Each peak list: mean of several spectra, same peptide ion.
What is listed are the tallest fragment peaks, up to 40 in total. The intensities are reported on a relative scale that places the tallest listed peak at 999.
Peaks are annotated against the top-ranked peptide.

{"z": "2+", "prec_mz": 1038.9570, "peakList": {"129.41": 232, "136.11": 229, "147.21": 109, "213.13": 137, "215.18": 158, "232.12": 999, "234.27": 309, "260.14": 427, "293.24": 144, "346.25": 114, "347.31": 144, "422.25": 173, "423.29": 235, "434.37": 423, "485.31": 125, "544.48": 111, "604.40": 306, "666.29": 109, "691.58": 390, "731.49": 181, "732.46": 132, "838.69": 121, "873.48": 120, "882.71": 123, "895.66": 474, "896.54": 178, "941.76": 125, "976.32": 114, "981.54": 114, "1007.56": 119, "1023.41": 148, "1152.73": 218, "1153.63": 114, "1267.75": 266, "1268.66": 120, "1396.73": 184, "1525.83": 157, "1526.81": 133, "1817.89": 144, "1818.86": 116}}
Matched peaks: {"147.21": "y1+ +K", "234.27": "y2+ +S", "347.31": "y3+ +L", "434.37": "y4+ +S", "604.40": "y6+ +GI", "691.58": "y7+ +S", "838.69": "y8+ +F", "895.66": "y9+ +G", "1152.73": "y11+ +EQ", "1267.75": "y12+ +D", "1396.73": "y13+ +E", "1525.83": "y14+ +E", "1817.89": "y16+ +YE", "260.14": "b2+ +C(+57.02)V", "423.29": "b3+ +Y", "232.12": "a2+", "136.11": "imm(Y)", "896.54": "y9+ M+1", "1153.63": "y11+ M+1", "1268.66": "y12+ M+1", "1526.81": "y14+ M+1", "1818.86": "y16+ M+1"}
Putative peptide: C(+57.02)VYEEEDEQGFSGISLSK
Confidence in the match: near certain, 99%
Monoisotopic mass: 2075.8994 Da
Cleavages seen: 14 of 17

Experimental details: The analysed material came from Zea mays. MS2 fragmentation method: HCD. Fragment tolerance: 0.5 m/z.